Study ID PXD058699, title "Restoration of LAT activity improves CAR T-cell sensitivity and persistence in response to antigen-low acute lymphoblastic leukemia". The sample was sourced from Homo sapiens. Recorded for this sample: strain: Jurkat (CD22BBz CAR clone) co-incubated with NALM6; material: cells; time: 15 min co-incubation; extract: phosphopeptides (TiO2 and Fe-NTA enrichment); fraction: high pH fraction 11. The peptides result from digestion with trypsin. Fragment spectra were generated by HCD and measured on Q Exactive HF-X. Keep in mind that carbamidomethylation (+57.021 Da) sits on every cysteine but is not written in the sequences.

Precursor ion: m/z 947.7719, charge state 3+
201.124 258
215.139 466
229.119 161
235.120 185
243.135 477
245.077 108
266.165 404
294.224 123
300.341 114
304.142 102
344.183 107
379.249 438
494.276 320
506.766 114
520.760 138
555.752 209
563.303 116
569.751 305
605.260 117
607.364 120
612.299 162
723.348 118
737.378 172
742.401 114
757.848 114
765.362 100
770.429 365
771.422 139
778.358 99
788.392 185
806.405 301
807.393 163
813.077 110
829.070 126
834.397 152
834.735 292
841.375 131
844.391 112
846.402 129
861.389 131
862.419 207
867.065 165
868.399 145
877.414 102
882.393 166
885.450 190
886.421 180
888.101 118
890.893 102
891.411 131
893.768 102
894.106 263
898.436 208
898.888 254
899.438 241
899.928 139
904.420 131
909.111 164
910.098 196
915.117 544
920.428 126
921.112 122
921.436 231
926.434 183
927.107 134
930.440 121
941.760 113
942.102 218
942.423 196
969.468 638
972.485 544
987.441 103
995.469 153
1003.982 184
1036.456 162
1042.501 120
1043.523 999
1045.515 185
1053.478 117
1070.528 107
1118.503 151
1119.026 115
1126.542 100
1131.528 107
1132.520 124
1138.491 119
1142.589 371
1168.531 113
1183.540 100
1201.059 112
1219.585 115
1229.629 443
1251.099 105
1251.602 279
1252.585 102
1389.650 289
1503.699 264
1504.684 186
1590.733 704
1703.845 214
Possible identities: {"IETM(+15.99)NK(+4.03)S(+79.97)PHISNCSVASDYLDLDK(+4.03)": "99%"}
Chemical formula: C115H178[2H]8N31O46PS2 | Mass error: +3.1 ppm | Intensity explained: 56% | Source protein: RAD51-associated protein 1 (RAD51AP1, Q96B01) | Species: Homo sapiens | Measured neutral mass: 2840.294 Da
Marked peaks: 201.124 -> int(IS); 215.139 -> a2+; 229.119 -> int(LD); 235.120 -> int(PH); 243.135 -> b2+; 266.165 -> y2+; 344.183 -> b3+; 379.249 -> y3+; 494.276 -> y4+; 520.760 -> b9-H3PO4++; 569.751 -> b9++; 605.260 -> b5+; 607.364 -> y5+; 737.378 -> b6+; 757.848 -> b13-H3PO4++; 770.429 -> y6+; 806.405 -> b7-H3PO4+; 867.065 -> y22+++; 885.450 -> y7+; 886.421 -> b16-H3PO4++; 890.893 -> b15-H2O++; 915.117 -> parent-H3PO4+++; 926.434 -> parent-CH4SO+++; 941.760 -> parent-H2O+++; 942.102 -> parent-NH3+++; 969.468 -> y17++; 972.485 -> y8+; 1003.982 -> y18-H3PO4++; 1036.456 -> b18++; 1043.523 -> y9+; 1119.026 -> y19++; 1138.491 -> b9+; 1142.589 -> y10+; 1229.629 -> y11+; 1251.099 -> y22-H3PO4++; 1251.602 -> y22-H3PO4++ isotope; 1389.650 -> y12+; 1503.699 -> y13+; 1590.733 -> y14+